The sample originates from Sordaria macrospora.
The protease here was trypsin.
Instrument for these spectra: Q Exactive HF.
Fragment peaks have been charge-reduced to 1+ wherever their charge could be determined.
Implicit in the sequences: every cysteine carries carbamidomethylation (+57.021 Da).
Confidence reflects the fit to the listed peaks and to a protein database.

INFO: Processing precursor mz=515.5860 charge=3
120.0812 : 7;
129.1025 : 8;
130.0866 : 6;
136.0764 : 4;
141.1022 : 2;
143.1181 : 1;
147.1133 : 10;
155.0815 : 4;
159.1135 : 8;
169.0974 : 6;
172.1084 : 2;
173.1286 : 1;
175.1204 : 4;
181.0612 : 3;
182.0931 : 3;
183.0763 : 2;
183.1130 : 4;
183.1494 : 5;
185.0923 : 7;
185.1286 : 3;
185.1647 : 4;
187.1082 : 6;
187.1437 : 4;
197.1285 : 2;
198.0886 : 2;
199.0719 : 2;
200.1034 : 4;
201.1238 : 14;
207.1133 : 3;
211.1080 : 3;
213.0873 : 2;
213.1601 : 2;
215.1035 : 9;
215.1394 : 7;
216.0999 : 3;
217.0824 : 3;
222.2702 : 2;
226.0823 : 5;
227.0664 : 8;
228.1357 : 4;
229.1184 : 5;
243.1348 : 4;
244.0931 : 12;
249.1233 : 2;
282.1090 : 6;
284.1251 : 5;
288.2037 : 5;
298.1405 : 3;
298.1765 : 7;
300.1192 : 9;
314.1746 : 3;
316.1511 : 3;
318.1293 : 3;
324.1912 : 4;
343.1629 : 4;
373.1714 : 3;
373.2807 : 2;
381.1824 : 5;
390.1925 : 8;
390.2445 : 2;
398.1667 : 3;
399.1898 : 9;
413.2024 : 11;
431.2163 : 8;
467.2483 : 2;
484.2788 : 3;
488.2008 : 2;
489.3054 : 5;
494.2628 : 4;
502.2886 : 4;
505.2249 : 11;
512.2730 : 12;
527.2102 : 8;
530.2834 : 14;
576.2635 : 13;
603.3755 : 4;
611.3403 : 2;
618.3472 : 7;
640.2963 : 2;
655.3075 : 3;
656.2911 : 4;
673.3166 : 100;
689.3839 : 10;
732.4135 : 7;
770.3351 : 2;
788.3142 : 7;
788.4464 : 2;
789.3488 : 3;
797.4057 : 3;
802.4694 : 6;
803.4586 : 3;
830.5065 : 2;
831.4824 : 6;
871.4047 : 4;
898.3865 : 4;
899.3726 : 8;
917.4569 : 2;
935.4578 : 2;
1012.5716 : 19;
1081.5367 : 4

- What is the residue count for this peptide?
  Length: 14 residues.

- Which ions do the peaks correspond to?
  147.1133 [y1 +K], 505.2249 [y4 +DNE], 576.2635 [y5 +A], 673.3166 [y6 +P], 215.1035 [b2 +VD], 316.1511 [b3 +T], 530.2834 [b5 +TL], 129.1025 [y1-18], 130.0866 [y1-17], 373.1714 [y3-17], 488.2008 [y4-17], 655.3075 [y6-18], 656.2911 [y6-17], 770.3351 [y7-18], 898.3865 [y8-18], 899.3726 [y8-17], 298.1405 [b3-18], 399.1898 [b4-18], 512.2730 [b5-18], 611.3403 [b6-18], 187.1082 [a2], 502.2886 [a5], 284.1251 [int(DPA)], 300.1192 [int(DTT-18)], 318.1293 [int(DTT)], 343.1629 [int(VQD)], 398.1667 [int(PADN)], 431.2163 [int(DTTL)], 527.2102 [int(PADNE)]

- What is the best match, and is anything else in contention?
  VDTTLVQDPADNEK (99%)